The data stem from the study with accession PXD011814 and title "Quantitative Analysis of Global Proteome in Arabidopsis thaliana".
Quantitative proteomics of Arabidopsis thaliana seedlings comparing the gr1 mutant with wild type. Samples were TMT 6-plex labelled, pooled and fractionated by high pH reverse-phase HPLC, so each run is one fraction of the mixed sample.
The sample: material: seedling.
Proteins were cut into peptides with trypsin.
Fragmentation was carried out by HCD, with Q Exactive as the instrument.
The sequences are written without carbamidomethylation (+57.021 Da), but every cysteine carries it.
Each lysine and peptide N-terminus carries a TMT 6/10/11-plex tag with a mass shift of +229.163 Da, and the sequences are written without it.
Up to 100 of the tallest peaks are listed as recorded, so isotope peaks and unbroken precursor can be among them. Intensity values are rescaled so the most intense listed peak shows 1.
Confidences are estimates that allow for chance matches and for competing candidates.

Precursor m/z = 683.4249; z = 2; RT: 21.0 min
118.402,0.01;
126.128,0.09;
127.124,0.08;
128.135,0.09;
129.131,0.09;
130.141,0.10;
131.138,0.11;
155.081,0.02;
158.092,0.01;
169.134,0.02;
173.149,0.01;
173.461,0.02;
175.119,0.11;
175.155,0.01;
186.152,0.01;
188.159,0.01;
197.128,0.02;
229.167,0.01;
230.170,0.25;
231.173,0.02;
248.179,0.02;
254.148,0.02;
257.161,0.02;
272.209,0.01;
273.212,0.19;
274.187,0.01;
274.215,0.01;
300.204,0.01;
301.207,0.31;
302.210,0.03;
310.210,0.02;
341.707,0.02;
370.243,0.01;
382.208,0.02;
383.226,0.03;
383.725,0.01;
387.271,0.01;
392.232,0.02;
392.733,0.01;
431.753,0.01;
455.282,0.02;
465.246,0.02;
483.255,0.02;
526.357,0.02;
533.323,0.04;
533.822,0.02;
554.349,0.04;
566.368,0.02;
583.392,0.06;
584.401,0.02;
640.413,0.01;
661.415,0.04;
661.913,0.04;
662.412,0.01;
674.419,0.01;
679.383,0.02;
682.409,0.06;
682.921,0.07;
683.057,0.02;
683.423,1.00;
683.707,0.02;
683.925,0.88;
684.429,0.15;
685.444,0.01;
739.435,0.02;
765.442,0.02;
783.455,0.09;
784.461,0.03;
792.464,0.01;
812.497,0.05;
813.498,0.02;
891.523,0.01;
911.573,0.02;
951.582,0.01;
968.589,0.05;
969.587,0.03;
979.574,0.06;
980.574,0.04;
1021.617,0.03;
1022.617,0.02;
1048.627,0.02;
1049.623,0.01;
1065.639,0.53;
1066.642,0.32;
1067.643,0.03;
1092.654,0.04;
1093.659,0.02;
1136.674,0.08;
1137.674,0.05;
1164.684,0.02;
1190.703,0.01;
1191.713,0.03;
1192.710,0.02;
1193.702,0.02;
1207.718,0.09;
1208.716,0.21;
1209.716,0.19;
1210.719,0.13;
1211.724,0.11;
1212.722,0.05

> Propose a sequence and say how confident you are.
APGVQTPVIVR (confidence 0.99)

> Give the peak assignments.
reporter ion 126.128, reporter ion 127.124, reporter ion 128.135, reporter ion 129.131, reporter ion 130.141, reporter ion 131.138, internal-PG 155.081, y1-NH3 158.092, internal-PV-CO 169.134, y1 175.119, internal-PV 197.128, whole tag 230.170, whole tag isotope 231.173, internal-PGV 254.148, y2-NH3 257.161, a1 273.212, y2 274.187, a1 isotope 274.215, b1 301.207, b1 isotope 302.210, internal-PVI 310.210, y3-NH3 370.243, internal-PGVQ 382.208, y3 387.271, b3 455.282, internal-PGVQT 483.255, a4 526.357, y10 2+ 533.323, y10 2+ isotope 533.822, b4 554.349, y5-NH3 566.368, y5 583.392, y5 isotope 584.401, precursor-H2O 2+ 674.419, precursor 2+ 683.423, precursor 2+ isotope 683.925, precursor 2+ 2nd isotope 684.429, b6-H2O 765.442, b6 783.455, b6 isotope 784.461, y7 812.497, y7 isotope 813.498, y8 911.573, a8 951.582, y9 968.589, y9 isotope 969.587, b8 979.574, b8 isotope 980.574, y10 1065.639, y10 isotope 1066.642, y10 2nd isotope 1067.643, b9 1092.654, b9 isotope 1093.659

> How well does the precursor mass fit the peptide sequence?
The calculated m/z equals 683.4244; accordingly, the error equals +0.7 ppm.

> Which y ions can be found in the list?
y1, y2, y3, y5, y7, y8, y9 and y10.

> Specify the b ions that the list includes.
b1, b3, b4, b6, b8 and b9.